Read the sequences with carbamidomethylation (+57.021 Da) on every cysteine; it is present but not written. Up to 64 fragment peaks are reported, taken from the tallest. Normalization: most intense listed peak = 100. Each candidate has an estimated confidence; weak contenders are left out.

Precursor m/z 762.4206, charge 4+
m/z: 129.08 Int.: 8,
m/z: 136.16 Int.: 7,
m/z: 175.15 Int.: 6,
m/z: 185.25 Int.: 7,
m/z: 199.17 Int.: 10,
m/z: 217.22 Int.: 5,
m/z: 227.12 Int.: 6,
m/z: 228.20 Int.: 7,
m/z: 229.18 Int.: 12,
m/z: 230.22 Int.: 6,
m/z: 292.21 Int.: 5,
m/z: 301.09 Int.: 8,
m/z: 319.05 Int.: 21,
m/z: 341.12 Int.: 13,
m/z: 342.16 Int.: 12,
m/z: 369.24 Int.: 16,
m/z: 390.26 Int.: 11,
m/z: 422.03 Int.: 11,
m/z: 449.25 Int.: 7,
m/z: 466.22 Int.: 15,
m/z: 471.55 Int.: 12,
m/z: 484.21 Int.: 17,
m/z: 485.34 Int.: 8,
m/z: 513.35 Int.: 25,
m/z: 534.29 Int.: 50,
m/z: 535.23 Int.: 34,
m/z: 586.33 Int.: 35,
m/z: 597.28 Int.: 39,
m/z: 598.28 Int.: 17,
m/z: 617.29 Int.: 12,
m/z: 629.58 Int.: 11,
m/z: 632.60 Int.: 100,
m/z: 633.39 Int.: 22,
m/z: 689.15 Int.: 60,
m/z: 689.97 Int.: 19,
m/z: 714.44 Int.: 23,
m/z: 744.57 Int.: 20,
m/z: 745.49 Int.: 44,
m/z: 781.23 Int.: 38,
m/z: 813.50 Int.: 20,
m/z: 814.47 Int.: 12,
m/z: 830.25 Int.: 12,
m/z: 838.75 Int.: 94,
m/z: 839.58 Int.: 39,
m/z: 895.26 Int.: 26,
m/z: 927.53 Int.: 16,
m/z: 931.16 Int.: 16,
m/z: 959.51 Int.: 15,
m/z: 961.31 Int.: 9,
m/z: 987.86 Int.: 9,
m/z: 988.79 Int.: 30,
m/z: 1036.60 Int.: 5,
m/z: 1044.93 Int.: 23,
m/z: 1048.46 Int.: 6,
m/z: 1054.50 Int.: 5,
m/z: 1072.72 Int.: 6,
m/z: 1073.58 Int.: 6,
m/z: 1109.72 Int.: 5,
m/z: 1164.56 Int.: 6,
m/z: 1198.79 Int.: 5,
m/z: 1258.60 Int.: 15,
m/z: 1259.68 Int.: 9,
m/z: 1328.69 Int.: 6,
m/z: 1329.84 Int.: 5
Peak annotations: {"y1+": 175.15, "y4+": 513.35, "y11++": 632.60, "y12++": 689.15, "y14++": 781.23, "y15++": 838.75, "y16++": 895.26, "y16+++": 597.28, "y18++": 987.86, "y19++": 1044.93, "b10+": 959.51, "b11+": 1072.72, "b13+": 1258.60, "b11-H2O+": 1054.50, "b8+ or y13++": 745.49, "b13+ isotope": 1259.68}
Putative IDs:
* KEGNASGTTLLDALDAILPPSRPTDKPLR (good, 90%)
Modified residues: none
Elemental formula: C132H224N38O44
Theoretical neutral mass: 3045.6459 Da
Mass error: +2.4 ppm
Intensity explained: 44%
Backbone bonds with an ion: 9 of 28
Precursor neutral mass: 3045.653 Da
Residues the ladder does not order: K1-L10, D12-A13, A16-I17, P19-D25, K26-L28

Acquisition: Organism: Danio rerio. Sample conditions: material: extracellular vesicles. Proteins were digested with trypsin. Which instrument and fragmentation? LTQ Orbitrap and HCD. Fragment m/z values are accurate only to about 0.5.